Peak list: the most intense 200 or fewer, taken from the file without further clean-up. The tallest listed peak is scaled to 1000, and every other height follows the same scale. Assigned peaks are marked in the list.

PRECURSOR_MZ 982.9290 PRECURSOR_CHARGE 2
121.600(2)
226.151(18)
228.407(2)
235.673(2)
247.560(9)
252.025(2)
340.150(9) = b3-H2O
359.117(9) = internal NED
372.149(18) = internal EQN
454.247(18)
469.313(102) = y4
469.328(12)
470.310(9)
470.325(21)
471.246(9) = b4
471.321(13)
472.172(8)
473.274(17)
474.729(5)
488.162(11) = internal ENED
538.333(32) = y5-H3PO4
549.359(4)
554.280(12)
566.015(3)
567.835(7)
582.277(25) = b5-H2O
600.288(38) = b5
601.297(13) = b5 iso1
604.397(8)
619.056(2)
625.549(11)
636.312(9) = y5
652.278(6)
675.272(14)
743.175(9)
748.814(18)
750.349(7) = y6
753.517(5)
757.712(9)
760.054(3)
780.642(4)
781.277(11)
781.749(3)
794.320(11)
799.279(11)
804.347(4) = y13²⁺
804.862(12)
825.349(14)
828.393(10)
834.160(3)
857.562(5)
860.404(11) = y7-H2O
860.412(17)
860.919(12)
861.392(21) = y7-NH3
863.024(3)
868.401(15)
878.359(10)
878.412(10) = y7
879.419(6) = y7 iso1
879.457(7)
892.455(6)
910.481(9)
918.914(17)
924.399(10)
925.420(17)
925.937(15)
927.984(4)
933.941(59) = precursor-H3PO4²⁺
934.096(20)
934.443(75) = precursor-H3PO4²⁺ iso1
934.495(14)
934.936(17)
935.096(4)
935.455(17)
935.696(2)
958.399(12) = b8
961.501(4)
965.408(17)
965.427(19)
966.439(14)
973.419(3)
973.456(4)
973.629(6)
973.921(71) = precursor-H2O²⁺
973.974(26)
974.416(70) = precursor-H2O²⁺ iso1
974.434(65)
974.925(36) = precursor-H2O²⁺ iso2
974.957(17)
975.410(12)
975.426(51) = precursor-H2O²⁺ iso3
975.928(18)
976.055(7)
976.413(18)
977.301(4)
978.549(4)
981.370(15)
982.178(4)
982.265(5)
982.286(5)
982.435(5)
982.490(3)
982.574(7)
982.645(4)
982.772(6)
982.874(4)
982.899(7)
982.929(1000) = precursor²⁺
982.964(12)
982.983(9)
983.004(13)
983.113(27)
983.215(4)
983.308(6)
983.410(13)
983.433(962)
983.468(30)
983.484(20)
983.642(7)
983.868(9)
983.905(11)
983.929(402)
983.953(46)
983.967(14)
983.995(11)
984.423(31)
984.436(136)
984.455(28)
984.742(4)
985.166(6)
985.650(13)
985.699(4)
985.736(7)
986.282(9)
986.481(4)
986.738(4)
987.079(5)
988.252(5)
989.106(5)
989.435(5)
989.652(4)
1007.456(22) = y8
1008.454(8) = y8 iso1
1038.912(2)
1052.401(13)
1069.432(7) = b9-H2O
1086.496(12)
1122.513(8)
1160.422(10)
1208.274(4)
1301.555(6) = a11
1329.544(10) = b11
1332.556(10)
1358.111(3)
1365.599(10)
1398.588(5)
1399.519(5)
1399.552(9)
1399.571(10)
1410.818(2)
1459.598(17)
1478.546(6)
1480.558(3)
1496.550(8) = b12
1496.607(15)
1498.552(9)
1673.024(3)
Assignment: EDILENEDEQNS[+79.9663]PPKK (prob. 90%)
Modified residues: phosphorylation on S12
Molecular formula: C78H126N21O36P
Theoretical neutral mass: 1963.8412 Da
Error: +1.1 ppm
Explained intensity: 38%
Backbone bonds with an ion: 8 of 15
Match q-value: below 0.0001
Protein match: Sister chromatid cohesion protein PDS5 homolog B (PDS5B, Q9NTI5)
Protein's organism: Homo sapiens
Order not shown by the fragments: E1-I3, N6-D8, P13-K16

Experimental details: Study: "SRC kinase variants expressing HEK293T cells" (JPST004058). The sample comes from Homo sapiens. Recorded for this sample: strain: HEK293T; material: cell lysate; extract: TiO2 phosphopeptide enrichment; genotype: GFP only (control). Proteins were subjected to digestion with trypsin.